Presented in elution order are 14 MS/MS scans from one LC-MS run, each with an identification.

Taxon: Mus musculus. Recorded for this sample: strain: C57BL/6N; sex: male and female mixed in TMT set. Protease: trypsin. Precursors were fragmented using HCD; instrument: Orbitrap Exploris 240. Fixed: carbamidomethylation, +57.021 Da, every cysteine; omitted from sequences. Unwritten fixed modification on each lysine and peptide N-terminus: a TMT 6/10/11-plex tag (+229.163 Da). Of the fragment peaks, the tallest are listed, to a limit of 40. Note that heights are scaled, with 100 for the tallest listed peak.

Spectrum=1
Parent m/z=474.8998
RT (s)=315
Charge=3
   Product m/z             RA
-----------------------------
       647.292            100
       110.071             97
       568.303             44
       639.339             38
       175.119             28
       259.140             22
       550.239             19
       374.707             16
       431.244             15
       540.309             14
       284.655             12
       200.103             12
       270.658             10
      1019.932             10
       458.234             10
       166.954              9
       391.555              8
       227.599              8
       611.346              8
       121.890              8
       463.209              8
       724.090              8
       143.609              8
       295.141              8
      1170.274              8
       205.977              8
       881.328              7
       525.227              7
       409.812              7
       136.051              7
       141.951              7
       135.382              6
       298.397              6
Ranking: {"NSHAHPSQCR": "99%"}
Mods: only the fixed ones
Monoisotopic mass: 1421.6785 Da
From protein: Methionyl-tRNA formyltransferase, mitochondrial (Mtfmt, Q9D799)
Protein's organism: Mus musculus
Fragment assignments:
110.071 → Imm-H
175.119 → y1
284.655 → b3(2+)
431.244 → b2
463.209 → y3
540.309 → a3
550.239 → y4
568.303 → b3
611.346 → a4
639.339 → b4
647.292 → y5

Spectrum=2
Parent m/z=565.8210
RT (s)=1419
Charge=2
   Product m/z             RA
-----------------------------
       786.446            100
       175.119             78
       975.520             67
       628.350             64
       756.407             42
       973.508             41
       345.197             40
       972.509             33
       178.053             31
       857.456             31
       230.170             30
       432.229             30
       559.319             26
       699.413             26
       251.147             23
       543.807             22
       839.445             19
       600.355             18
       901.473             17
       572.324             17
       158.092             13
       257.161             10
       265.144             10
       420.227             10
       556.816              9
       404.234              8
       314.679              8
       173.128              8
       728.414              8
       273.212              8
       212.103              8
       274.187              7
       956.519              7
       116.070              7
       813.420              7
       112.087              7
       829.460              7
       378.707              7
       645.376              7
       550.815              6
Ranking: {"DSPVQTVR": "99%"}
Mods: only the fixed ones
Monoisotopic mass: 1129.6294 Da
From protein: Alanine--glyoxylate aminotransferase 2, mitochondrial (Agxt2, Q3UEG6)
Protein's organism: Mus musculus
Fragment assignments:
112.087 → Imm-R-NH3
158.092 → y1-NH3
175.119 → y1
230.170 → cleaved tag
257.161 → y2-NH3
274.187 → y2
345.197 → b1
404.234 → a2
432.229 → b2
556.816 → prec-H2O(2+)
600.355 → a4
628.350 → b4
699.413 → y6
728.414 → a5
756.407 → b5
786.446 → y7
829.460 → a6
839.445 → b6-H2O
857.456 → b6
956.519 → b7

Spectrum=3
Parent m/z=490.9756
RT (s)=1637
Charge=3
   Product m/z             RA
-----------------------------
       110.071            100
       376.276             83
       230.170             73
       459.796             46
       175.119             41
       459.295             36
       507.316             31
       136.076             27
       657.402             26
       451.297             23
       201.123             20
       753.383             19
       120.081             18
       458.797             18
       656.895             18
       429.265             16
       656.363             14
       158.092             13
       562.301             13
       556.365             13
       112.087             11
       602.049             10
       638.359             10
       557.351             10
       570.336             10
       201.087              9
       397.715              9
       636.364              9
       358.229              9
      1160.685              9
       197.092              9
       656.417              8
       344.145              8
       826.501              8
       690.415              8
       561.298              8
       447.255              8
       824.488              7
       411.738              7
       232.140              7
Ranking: {"QVSKPLANR": "90%"}
Mods: only the fixed ones
Monoisotopic mass: 1469.9084 Da
From protein: Optic atrophy 3 protein homolog (Opa3, Q505D7)
Protein's organism: Mus musculus
Fragment assignments:
112.087 → Imm-R-NH3
158.092 → y1-NH3
175.119 → y1
230.170 → cleaved tag
358.229 → b1
451.297 → b4(2+)
556.365 → b6(2+)
557.351 → y8(2+)
570.336 → y5

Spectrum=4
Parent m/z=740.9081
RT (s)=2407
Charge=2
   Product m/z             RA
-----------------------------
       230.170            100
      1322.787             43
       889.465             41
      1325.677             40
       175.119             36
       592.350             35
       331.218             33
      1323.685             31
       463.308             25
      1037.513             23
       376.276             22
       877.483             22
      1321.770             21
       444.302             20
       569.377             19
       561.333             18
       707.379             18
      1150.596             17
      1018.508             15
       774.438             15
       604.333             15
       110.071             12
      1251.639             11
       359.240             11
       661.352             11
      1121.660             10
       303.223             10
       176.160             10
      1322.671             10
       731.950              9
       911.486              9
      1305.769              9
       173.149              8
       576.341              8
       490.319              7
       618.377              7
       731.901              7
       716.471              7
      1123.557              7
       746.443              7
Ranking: {"TLCGLDESK": "99%"}
Mods: only the fixed ones
Monoisotopic mass: 1479.8009 Da
From protein: Lon protease homolog, mitochondrial (Lonp1, Q8CGK3)
Protein's organism: Mus musculus
Fragment assignments:
230.170 → cleaved tag
303.223 → a1
331.218 → b1
376.276 → y1
444.302 → b2
463.308 → y2
576.341 → a3
592.350 → y3
604.333 → b3
661.352 → b4
707.379 → y4
731.901 → prec-H2O(2+)
746.443 → a5
774.438 → b5
877.483 → y6
889.465 → b6
1018.508 → b7
1037.513 → y7
1150.596 → y8

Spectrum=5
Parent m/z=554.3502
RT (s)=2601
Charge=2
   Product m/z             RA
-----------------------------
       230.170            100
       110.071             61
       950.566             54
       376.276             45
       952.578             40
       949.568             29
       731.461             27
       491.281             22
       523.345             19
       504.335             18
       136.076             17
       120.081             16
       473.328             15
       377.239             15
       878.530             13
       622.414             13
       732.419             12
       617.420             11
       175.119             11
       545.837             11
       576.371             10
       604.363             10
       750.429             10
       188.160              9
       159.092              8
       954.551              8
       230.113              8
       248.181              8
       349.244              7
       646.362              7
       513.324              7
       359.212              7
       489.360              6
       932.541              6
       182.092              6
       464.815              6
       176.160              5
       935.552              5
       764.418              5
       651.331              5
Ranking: {"FGGGALK": "85%", "something else": "15%"}
Mods: only the fixed ones
Monoisotopic mass: 1106.6854 Da
From protein: Rab-like protein 3 (Rabl3, Q9D4V7)
Protein's organism: Mus musculus
Fragment assignments:
120.081 → Imm-F
230.170 → cleaved tag
349.244 → a1
376.276 → y1
377.239 → b1
489.360 → y2
491.281 → b3
545.837 → prec-NH3(2+)
617.420 → y4
731.461 → y6
732.419 → b6

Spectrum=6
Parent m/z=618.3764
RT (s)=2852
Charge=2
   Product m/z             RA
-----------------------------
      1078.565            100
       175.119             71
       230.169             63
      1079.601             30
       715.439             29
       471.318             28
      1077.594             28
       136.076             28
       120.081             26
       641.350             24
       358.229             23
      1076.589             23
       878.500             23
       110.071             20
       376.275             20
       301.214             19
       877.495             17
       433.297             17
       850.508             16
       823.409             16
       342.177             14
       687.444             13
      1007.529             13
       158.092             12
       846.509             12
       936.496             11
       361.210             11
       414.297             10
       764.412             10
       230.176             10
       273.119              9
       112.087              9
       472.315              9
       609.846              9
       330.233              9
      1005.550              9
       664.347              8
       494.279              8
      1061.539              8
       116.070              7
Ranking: {"MITIDGK": "90%"}
Mods: only the fixed ones
Monoisotopic mass: 1234.7361 Da
From protein: Ras-related protein Rab-2A (Rab2a, P53994)
Protein's organism: Mus musculus
Fragment assignments:
230.169 → cleaved tag
361.210 → b1
376.275 → y1
433.297 → y2
Further peaks fit a co-eluting peptide: ALGPFYPSR [z=2] - y1 175.119, b5 715.439, y7 823.409, b6 878.500, y8 936.496

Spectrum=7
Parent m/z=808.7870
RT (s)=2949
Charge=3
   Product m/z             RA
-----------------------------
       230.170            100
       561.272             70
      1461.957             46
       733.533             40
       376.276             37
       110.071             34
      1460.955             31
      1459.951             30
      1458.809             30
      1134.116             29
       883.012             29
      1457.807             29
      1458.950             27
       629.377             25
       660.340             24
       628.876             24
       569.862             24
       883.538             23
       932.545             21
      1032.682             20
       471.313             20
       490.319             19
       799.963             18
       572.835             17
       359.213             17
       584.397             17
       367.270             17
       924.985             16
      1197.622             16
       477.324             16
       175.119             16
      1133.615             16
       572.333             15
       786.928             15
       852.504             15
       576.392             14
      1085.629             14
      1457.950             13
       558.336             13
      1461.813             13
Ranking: {"ESDVPLKSEEFEVTK": "99%"}
Mods: only the fixed ones
Monoisotopic mass: 2423.3404 Da
From protein: Myeloid-derived growth factor (Mydgf, Q9CPT4)
Protein's organism: Mus musculus
Fragment assignments:
230.170 → cleaved tag
359.213 → b1
376.276 → y1
477.324 → y2
561.272 → b3
576.392 → y3
660.340 → b4
786.928 → b10(2+)
852.504 → y5
883.012 → y11(2+)
924.985 → b12(2+)
932.545 → y12(2+)
1197.622 → y8

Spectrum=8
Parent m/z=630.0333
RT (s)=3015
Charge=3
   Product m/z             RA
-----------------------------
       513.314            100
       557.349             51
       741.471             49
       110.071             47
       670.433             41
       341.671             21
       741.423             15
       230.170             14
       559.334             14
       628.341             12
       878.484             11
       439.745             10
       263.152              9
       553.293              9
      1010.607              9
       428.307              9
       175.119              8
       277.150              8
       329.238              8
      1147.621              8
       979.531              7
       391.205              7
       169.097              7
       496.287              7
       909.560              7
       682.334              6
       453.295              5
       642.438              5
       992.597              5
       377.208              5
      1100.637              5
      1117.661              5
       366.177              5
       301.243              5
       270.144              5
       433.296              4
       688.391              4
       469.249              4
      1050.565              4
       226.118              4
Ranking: {"VVEIAPATHLDPQLR": "99%"}
Mods: only the fixed ones
Monoisotopic mass: 1887.0781 Da
Fragment assignments:
110.071 → Imm-H
169.097 → int AP
175.119 → y1
226.118 → int PQ
230.170 → cleaved tag
270.144 → int PAT
301.243 → a1
329.238 → b1
366.177 → int HLD
428.307 → b2
439.745 → y7(2+)
496.287 → y4-NH3
513.314 → y4
557.349 → b3
628.341 → y5
642.438 → a4
670.433 → b4
688.391 → b11(2+)
741.423 → y6
741.471 → b5
878.484 → y7
909.560 → b7
979.531 → y8
992.597 → b8-H2O
1010.607 → b8
1050.565 → y9
1147.621 → y10

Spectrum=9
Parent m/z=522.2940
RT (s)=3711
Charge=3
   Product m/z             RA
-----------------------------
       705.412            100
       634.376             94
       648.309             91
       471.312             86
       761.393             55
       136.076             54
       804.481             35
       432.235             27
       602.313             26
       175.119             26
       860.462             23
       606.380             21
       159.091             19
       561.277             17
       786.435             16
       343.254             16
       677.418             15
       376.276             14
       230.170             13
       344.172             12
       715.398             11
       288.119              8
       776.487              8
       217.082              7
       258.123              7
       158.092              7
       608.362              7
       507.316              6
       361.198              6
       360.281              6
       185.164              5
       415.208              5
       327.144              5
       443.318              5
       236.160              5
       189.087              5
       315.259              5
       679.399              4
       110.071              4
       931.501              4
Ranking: {"LQYAVISEAWR": "99%"}
Mods: only the fixed ones
Monoisotopic mass: 1563.8612 Da
From protein: Lambda-crystallin homolog (Cryl1, Q99KP3)
Protein's organism: Mus musculus
Fragment assignments:
136.076 → Imm-Y
158.092 → y1-NH3
159.091 → Imm-W
175.119 → y1
189.087 → int SE-CO
217.082 → int SE
230.170 → cleaved tag
258.123 → int AW
288.119 → int SEA
315.259 → a1
343.254 → b1
344.172 → y2-NH3
361.198 → y2
415.208 → y3-NH3
432.235 → y3
443.318 → a2
471.312 → b2
561.277 → y4
606.380 → a3
634.376 → b3
648.309 → y5
677.418 → a4
705.412 → b4
761.393 → y6
776.487 → a5
804.481 → b5
860.462 → y7
931.501 → y8

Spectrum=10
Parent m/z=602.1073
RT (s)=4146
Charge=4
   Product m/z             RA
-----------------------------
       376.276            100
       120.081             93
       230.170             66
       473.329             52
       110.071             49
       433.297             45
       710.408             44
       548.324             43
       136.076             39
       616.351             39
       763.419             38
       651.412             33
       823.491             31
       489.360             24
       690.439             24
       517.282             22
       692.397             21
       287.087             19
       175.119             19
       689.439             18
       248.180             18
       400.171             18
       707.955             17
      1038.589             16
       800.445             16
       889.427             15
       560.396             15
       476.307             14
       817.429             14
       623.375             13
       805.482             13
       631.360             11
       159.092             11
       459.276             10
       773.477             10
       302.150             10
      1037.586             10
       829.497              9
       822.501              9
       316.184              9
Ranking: {"GTEVFPMLGSVLKDPK": "99%"}
Mods: only the fixed ones
Monoisotopic mass: 2404.4008 Da
Fragment assignments:
120.081 → Imm-F
230.170 → cleaved tag
376.276 → y1
473.329 → y2
517.282 → b3
616.351 → b4
651.412 → y8(2+)
707.955 → y9(2+)
763.419 → b5
773.477 → y10(2+)

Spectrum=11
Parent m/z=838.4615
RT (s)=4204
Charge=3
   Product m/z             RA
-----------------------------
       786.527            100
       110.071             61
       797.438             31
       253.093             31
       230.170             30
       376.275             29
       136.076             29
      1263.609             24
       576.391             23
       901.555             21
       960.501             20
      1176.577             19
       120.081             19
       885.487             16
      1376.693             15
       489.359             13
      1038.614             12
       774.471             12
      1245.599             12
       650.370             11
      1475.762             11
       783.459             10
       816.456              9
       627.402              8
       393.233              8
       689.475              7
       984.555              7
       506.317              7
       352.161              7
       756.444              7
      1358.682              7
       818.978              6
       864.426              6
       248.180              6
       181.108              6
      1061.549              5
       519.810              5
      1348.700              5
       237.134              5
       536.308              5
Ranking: {"YLGSFYTDSLVHDPLSLK": "99%"}
Mods: only the fixed ones
Monoisotopic mass: 2512.3619 Da
From protein: 2-amino-3-carboxymuconate-6-semialdehyde decarboxylase (Acmsd, Q8R519)
Protein's organism: Mus musculus
Fragment assignments:
110.071 → Imm-H
120.081 → Imm-F
136.076 → Imm-Y
230.170 → cleaved tag
237.134 → int VH
253.093 → int HD
352.161 → int VHD
376.275 → y1
393.233 → b1
489.359 → y2
506.317 → b2
519.810 → y7(2+)
576.391 → y3
650.370 → b4
689.475 → y4
786.527 → y5
797.438 → b5
864.426 → b13(2+)
901.555 → y6
960.501 → b6
1038.614 → y7
1061.549 → b7
1176.577 → b8
1245.599 → b9-H2O
1263.609 → b9
1348.700 → a10
1358.682 → b10-H2O
1376.693 → b10
1475.762 → b11

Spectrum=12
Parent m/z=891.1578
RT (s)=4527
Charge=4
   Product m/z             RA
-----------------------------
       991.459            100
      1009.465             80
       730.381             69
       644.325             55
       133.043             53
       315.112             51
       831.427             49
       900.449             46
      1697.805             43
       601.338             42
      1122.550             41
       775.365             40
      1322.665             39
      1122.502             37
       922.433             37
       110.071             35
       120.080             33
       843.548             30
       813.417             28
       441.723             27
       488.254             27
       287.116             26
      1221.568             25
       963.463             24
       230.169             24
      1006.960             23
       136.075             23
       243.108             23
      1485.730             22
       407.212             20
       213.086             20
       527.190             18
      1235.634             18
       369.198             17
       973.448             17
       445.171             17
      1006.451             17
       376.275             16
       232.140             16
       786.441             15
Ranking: {"EELETCMVNQSPGCPDYSILSFMGAFHGR": "99%"}
Mods: only the fixed ones
Monoisotopic mass: 3560.6036 Da
From protein: 4-aminobutyrate aminotransferase, mitochondrial (Abat, P61922)
Protein's organism: Mus musculus
Fragment assignments:
110.071 → Imm-H
120.080 → Imm-F
133.043 → Imm-C(cam)
136.075 → Imm-Y
213.086 → int PD
230.169 → cleaved tag
232.140 → y2
243.108 → int NQ
315.112 → int PGC
369.198 → y3
488.254 → b2
527.190 → int PGCPD
601.338 → b3
644.325 → y6
730.381 → b4
775.365 → y7
813.417 → b5-H2O
831.427 → b5
922.433 → y8
963.463 → a6
973.448 → b6-H2O
991.459 → b6
1006.451 → y18(2+)
1006.960 → y18(2+) 13C
1009.465 → y9
1122.502 → b7
1122.550 → y10
1221.568 → b8
1235.634 → y11
1322.665 → y12
1485.730 → y13
1697.805 → y15

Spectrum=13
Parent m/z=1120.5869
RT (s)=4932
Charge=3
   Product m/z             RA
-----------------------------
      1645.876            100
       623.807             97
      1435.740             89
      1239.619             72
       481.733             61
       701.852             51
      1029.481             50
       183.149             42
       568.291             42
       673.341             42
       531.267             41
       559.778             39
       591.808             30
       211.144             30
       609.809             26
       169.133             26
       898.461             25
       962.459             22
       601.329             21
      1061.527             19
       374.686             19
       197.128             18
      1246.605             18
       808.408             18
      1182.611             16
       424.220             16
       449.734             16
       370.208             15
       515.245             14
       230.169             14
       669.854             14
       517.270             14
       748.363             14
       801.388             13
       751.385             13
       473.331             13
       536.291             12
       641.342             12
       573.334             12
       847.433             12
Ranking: {"YAHM(ox)VDVGQVGVNVPIPVPLPMFSFTGSR": "99%"}
Mods: oxidation on M4
Monoisotopic mass: 3358.7409 Da
From protein: Methylmalonate-semialdehyde/malonate-semialdehyde dehydrogenase [acylating], mitochondrial (Aldh6a1, Q9EQ20)
Protein's organism: Mus musculus
Fragment assignments:
169.133 → int VP-CO
183.149 → int PI-CO
197.128 → int VP
211.144 → int PI
230.169 → cleaved tag
370.208 → int VGVN
374.686 → b4(2+)
424.220 → b5(2+)
481.733 → b6(2+)
515.245 → y9(2+)
531.267 → b7(2+)
559.778 → b8(2+)
573.334 → a3
601.329 → b3
623.807 → b9(2+)
673.341 → b10(2+)
701.852 → b11(2+)
748.363 → b4
751.385 → b12(2+)
801.388 → y7
808.408 → b13(2+)
847.433 → b5
898.461 → b6-CH4SO
962.459 → b6
1029.481 → y9
1061.527 → b7
1182.611 → b9-CH4SO
1239.619 → y11
1246.605 → b9
1435.740 → y13
1645.876 → y15

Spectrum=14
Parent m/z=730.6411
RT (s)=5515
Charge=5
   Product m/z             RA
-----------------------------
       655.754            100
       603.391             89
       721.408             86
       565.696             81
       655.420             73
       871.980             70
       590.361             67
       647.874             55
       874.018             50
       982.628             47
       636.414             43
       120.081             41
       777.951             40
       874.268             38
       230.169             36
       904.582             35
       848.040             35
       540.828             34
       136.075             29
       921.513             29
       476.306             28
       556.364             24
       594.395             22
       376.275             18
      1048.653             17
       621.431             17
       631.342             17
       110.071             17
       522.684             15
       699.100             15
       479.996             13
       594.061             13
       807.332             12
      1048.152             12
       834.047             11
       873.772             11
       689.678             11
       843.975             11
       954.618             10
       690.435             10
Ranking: {"SKLPKPVQELVGMIFDVESMKK": "99%"}
Mods: only the fixed ones
Monoisotopic mass: 3648.1736 Da
From protein: Poly [ADP-ribose] polymerase (Parp1, Q921K2)
Protein's organism: Mus musculus
Fragment assignments:
120.081 → Imm-F
230.169 → cleaved tag
376.275 → y1
476.306 → y4(2+)
479.996 → b7(3+)
522.684 → b8(3+)
540.828 → y5(2+)
565.696 → b9(3+)
590.361 → y6(2+)
603.391 → b10(3+)
621.431 → b5(2+)
636.414 → b11(3+)
647.874 → y7(2+)
655.420 → b12(3+)
655.754 → b12(3+) 13C
699.100 → b13(3+)
721.408 → y8(2+)
777.951 → y9(2+)
848.040 → b9(2+)
871.980 → y11(2+)
904.582 → b10(2+)
921.513 → y12(2+)
982.628 → b12(2+)
1048.152 → b13(2+)
1048.653 → b13(2+) 13C